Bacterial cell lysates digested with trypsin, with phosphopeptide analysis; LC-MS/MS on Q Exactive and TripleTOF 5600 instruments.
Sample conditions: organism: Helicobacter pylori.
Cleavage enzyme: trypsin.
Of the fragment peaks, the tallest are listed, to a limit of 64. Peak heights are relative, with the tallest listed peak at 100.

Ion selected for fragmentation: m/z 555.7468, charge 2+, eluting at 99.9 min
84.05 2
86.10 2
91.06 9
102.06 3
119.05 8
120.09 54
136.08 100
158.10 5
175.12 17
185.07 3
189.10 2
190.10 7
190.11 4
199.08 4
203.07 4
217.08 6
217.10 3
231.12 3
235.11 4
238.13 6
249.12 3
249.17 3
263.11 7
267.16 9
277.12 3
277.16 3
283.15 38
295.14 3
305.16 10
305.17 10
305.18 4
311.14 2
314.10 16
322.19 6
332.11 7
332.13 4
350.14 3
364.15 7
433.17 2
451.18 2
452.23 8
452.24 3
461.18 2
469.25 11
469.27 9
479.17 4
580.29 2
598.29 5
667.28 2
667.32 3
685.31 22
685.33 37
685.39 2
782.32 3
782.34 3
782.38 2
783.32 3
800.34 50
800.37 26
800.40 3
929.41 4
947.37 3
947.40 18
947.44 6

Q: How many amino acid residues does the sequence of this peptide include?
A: It contains 8 residues.

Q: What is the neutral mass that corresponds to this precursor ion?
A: 1109.479 Da = 2 × (m/z − 1.00728).

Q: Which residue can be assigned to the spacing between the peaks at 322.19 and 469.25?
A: The gap comes to 147.06. The residue that fits is phenylalanine (F), residue mass 147.07.

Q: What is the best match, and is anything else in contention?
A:
1. YFDSEFFR	near certain

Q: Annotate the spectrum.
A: 136.08 is a1; 175.12 is y1; 283.15 is a2; 305.16 is y2-NH3; 311.14 is b2; 314.10 is DSE-H2O internal; 322.19 is y2; 332.11 is DSE internal; 332.13 is FDS-H2O internal; 350.14 is FDS internal; 364.15 is SEF internal; 452.23 is y3-NH3; 469.25 is y3; 580.29 is y4-H2O; 598.29 is y4; 667.32 is y5-H2O; 685.33 is y5; 782.34 is y6-H2O; 783.32 is y6-NH3; 800.37 is y6; 929.41 is y7-H2O; 947.44 is y7

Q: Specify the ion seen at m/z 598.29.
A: The signal at m/z 598.29 is annotated y4: the last 4 residues (EFFR), charge 1+.